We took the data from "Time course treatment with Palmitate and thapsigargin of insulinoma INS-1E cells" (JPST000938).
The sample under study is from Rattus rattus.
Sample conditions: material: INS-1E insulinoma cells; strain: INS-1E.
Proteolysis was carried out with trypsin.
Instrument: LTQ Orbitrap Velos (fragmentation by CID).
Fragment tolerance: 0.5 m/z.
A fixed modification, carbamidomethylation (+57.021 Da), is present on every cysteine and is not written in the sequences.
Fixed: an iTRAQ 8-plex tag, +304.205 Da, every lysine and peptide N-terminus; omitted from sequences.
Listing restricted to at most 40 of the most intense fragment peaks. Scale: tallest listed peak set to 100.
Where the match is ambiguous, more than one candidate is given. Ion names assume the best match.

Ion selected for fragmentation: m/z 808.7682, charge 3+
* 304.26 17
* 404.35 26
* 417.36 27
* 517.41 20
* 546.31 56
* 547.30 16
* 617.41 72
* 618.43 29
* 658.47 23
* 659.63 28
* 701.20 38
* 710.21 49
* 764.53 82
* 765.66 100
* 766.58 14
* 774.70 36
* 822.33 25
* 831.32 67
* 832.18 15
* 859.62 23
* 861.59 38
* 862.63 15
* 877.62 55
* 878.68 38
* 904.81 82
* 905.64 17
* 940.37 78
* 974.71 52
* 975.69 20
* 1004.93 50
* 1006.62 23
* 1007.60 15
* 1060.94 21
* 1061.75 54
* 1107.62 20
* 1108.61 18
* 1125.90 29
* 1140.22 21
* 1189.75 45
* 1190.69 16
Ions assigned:
mz,ion
304.26,y(2)
417.36,y(3)
546.31,y(4)
617.41,y(5)
764.53,y(6)
877.62,y(7)
1006.62,y(8)
1107.62,y(9)
404.35,b(1)
517.41,b(2)
861.59,b(5)
974.71,b(6)
1061.75,b(7)
1189.75,b(8)
659.63,b(9)^2+
710.21,b(10)^2+
774.70,b(11)^2+
831.32,b(12)^2+
904.81,b(13)^2+
940.37,b(14)^2+
1004.93,b(15)^2+
1125.90,b(17)^2+
859.62,y(7)-H2O
701.20,b(10)-H2O^2+
765.66,b(11)-H2O^2+
822.33,b(12)-H2O^2+
547.30,y(4) iso1
862.63,b(5) iso1
878.68,y(7) iso1
975.69,b(6) iso1
1007.60,y(8) iso1
1108.61,y(9) iso1
1190.69,b(8) iso1
Top hit: VLSEQLSQQTELFAEIER (99%)
Theoretical neutral mass: 2423.2851 Da; Error: -0.9 ppm; Explained intensity: 90%; Bonds covered: 15 of 17; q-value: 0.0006; Source protein: Microtubule-actin cross-linking factor 1 (Macf1, D3ZHV2); Location: 1311-1328; Precursor neutral mass: 2423.283 Da; Residues the ladder does not order: S3-Q5